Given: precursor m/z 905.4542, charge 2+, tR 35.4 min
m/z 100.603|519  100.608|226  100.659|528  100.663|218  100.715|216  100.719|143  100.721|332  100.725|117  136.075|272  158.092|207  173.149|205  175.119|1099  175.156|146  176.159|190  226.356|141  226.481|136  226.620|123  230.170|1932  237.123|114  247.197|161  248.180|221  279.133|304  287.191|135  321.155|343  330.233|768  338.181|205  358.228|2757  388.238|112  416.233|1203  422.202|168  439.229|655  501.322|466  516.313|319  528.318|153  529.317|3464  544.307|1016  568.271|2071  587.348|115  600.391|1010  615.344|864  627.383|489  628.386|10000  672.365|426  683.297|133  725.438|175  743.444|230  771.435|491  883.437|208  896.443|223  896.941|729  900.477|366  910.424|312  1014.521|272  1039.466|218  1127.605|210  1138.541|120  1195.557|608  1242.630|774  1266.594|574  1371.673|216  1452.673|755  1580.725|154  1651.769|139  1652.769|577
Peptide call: [TMT6plex]-QWAGVENLDETYR - near certain
Monoisotopic mass: 1808.8896 Da
Precursor error: +2.3 ppm
Matched intensity: 47%
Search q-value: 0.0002
Neutral mass: 1808.894 Da
Fragment matches: 136.075 is imm. Y, 158.092 is y1-NH3, 175.119 is y1, 230.170 is intact tag, 321.155 is y2-NH3, 330.233 is a1, 338.181 is y2, 358.228 is b1, 422.202 is y3-NH3, 439.229 is y3, 516.313 is a2, 544.307 is b2, 568.271 is y4, 587.348 is a3, 615.344 is b3, 672.365 is b4, 683.297 is y5, 743.444 is a5, 771.435 is b5, 896.443 is precursor-H2O^2, 896.941 is precursor-NH3^2, 900.477 is b6, 910.424 is y7, 1014.521 is b7, 1039.466 is y8, 1127.605 is b8, 1138.541 is y9, 1195.557 is y10, 1242.630 is b9, 1266.594 is y11, 1371.673 is b10, 1452.673 is y12

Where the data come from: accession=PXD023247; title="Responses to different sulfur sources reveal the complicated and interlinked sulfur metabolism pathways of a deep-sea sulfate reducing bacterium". The material is from Oceanidesulfovibrio marinus. Recorded for this sample: run type: fraction series; strain: CS1; material: cells. The digestion used trypsin. Note that the data were acquired on Q Exactive Plus with HCD fragmentation.